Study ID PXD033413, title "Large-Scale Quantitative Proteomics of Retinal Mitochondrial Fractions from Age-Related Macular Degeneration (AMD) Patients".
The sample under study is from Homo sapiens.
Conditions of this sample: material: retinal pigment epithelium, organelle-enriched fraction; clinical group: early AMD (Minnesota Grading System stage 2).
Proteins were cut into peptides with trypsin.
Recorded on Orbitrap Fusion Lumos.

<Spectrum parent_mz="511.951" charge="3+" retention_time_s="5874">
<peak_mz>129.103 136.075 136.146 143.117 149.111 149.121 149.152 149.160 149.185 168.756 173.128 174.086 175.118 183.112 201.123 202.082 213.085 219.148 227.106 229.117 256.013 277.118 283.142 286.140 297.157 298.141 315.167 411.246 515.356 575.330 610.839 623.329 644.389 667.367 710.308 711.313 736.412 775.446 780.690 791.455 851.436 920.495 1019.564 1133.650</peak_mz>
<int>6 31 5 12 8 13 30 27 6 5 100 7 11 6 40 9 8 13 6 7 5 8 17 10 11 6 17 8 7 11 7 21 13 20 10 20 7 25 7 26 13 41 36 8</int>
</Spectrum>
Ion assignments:
644.389  y5+
791.455  y6+ +F
920.495  y7+ +E
1019.564  y8+ +V
667.367  y11++ +NSI
201.123  b2+ +TV
315.167  b3+ +N
129.103  y1-H2O+
183.112  b2-H2O+
297.157  b3-H2O+
298.141  b3-NH3+
173.128  a2+
174.086  int. NS-CO
202.082  int. NS
229.117  int. VE
277.118  int. EF
Best hit: TVNSIVEFFRPPK
Match confidence: 0.99
Chemical formula: C72H112N18O19
Monoisotopic mass: 1532.8351 Da
Matched intensity: 50%
Bond coverage: 6 of 12
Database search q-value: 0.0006
Protein's organism: Homo sapiens